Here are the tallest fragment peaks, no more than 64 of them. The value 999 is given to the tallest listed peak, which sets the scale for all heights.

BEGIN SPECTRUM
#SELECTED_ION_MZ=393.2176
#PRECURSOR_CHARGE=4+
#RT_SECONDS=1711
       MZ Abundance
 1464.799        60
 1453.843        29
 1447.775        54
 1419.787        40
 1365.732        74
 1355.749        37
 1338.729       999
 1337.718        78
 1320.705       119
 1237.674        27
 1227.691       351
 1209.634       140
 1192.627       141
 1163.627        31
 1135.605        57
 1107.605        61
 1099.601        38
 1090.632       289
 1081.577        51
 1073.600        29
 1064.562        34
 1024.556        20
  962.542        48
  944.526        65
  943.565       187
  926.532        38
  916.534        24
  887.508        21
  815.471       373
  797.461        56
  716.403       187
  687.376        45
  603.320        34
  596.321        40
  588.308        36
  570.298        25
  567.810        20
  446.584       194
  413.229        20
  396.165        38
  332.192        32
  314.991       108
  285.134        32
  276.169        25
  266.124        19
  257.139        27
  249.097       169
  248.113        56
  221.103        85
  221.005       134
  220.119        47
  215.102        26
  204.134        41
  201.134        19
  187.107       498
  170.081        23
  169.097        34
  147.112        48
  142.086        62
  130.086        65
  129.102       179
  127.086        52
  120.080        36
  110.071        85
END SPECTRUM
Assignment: DVQHFKVLRDGAGK (almost certain, 99%)
PTMs: none; Monoisotopic mass: 1568.8423 Da; Intensity explained: 61%; Source protein: Growth factor receptor-bound protein 2 (GRB2, Q3T0F9); Protein's organism: Bos taurus; Precursor neutral mass: 1568.841 Da
Matched peaks:
y(1) 147.112
y(2) 204.134
y(4) 332.192
y(6) 603.320
y(7) 716.403
y(8) 815.471
y(9) 943.565
y(10) 1090.632
y(11) 1227.691
y(12) 1355.749
b(2) 215.102
y(1)-H2O 129.102
y(1)-NH3 130.086
y(8)-H2O 797.461
y(9)-NH3 926.532
y(10)-NH3 1073.600
y(12)-NH3 1338.729
a(2) 187.107
int. HF-CO 257.139
int. QH 266.124
int. FK 276.169
int. HF 285.134
int. HFK 413.229
H immonium 110.071
F immonium 120.080

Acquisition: The sample originates from Bos taurus. Cell lysis, BoLA-I depletion then BoLA-DR immunoaffinity capture (ILA-21), acid elution, RP-HPLC fractionation with odd/even pooling; nanoLC-MS/MS on PepMap C18, HCD top20 on Orbitrap Fusion Lumos or Q Exactive HF-X. These peptides were analyzed without prior protease digestion.